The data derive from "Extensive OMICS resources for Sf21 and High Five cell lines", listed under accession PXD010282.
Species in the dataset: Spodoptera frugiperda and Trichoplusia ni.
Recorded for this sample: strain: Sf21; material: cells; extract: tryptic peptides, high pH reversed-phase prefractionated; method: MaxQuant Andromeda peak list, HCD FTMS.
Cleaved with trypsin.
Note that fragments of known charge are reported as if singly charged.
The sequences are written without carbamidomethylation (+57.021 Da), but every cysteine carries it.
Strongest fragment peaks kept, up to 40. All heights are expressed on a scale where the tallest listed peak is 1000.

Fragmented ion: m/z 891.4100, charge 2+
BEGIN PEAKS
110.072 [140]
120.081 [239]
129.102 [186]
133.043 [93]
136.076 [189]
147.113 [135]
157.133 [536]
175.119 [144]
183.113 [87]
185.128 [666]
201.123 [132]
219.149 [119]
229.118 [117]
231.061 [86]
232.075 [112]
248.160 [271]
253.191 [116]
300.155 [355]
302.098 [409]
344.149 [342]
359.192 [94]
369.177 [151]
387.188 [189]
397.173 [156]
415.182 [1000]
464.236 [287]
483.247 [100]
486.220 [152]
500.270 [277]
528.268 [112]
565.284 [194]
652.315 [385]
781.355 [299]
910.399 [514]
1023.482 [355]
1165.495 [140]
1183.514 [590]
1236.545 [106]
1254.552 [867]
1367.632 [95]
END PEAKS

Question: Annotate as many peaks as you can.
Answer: b4+ = 415.18 | y11+ = 1254.55 | b2+ = 185.13 | y10+ = 1183.51 | a2+ = 157.13 | y8+ = 910.40 | int ADD = 302.10 | y6+ = 652.32 | b3+ = 300.16 | y9+ = 1023.48 | y7+ = 781.36 | y4+ = 464.24 | a5+ = 500.27 | y2+ = 248.16 | y5+ = 565.28 | a4+ = 387.19 | y1-H2O+ = 129.10 | b4-H2O+ = 397.17 | y10-H2O+ = 1165.50 | y1+ = 147.11 | int DI-CO = 201.12 | int DI = 229.12 | int AC = 232.08 | b5+ = 528.27 | y11-H2O+ = 1236.55 | y12+ = 1367.63 | y3-H2O+ = 359.19 | immonium C(cam) = 133.04 | int DD = 231.06

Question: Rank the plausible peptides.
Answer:
1. LADDIACIEESTSETK, probability 0.99

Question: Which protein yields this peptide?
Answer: SFRICE_008862 (SFRICE_008862, A0A2H1VWN2, Spodoptera frugiperda), residues 841 to 856.

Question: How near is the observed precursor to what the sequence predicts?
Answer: Theoretical m/z = 891.4091, thus error = +1.0 ppm.

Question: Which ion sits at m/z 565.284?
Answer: m/z 565.284 is due to y5+, that is, the last 5 residues (TSETK), charge 1+.